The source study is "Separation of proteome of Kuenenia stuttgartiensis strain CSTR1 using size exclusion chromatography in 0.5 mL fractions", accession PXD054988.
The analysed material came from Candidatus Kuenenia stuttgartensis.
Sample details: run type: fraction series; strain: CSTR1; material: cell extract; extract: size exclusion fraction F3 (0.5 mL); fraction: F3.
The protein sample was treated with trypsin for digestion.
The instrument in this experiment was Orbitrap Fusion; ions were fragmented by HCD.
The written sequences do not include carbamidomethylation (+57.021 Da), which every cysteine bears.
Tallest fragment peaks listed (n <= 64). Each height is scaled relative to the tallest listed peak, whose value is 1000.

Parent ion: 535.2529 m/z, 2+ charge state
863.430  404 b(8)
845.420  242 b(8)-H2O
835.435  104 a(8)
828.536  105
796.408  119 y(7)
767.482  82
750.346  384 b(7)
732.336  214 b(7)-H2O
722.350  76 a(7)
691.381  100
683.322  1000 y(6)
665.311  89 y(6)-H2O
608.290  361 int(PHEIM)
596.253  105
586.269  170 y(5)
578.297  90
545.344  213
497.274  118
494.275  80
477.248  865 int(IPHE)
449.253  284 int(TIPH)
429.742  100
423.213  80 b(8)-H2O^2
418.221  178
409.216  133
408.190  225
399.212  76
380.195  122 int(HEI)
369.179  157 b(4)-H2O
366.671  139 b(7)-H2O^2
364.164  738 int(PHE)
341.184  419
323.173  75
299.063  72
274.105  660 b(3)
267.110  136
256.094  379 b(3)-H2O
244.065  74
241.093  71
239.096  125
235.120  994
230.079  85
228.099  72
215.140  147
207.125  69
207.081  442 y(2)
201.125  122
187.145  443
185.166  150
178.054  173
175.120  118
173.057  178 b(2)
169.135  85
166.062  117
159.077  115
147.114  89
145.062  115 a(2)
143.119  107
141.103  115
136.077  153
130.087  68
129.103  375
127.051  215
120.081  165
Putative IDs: {"GDTIPHEIMG": "near certain"}
Formula: C45H72N12O16S
Precursor mass error: +0.2 ppm
Backbone bonds with an ion: 6 of 9
From protein: Small ribosomal subunit protein uS5 (rpsE, Q1Q159)
Residues: 77-86
Cleavage: one end was not made by the enzyme